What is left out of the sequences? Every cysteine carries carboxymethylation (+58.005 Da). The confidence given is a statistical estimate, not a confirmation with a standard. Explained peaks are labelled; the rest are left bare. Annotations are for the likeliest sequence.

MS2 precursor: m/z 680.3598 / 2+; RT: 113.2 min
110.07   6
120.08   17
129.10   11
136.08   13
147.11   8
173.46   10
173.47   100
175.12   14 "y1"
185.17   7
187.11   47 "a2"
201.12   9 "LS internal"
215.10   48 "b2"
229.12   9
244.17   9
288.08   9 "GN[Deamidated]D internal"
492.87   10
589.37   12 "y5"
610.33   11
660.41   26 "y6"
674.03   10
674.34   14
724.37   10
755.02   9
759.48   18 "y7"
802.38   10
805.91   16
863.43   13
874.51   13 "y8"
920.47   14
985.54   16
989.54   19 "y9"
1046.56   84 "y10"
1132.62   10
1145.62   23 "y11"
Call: DVVGN[Deamidated]DVATILSR, confident
Formula: C57H98N16O22
Theoretical neutral mass: 1358.7042 Da
Error: +0.7 ppm
Share of listed intensity explained: 49%
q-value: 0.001
Source protein: Actin-binding protein WASF2 (WASF2, Q9Y6W5)
Residues: 463-475
Protein's organism: Homo sapiens
Residues the ladder does not order: D1-V2, T9-S12

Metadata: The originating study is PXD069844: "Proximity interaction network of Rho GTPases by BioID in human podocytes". The sample originates from Homo sapiens. Sample conditions: material: immortalized podocytes, streptavidin pulldown; treatment: BioID bait Rac1; genotype: wild type. Digestion protease: trypsin. Measurements were performed with Orbitrap Fusion as the instrument.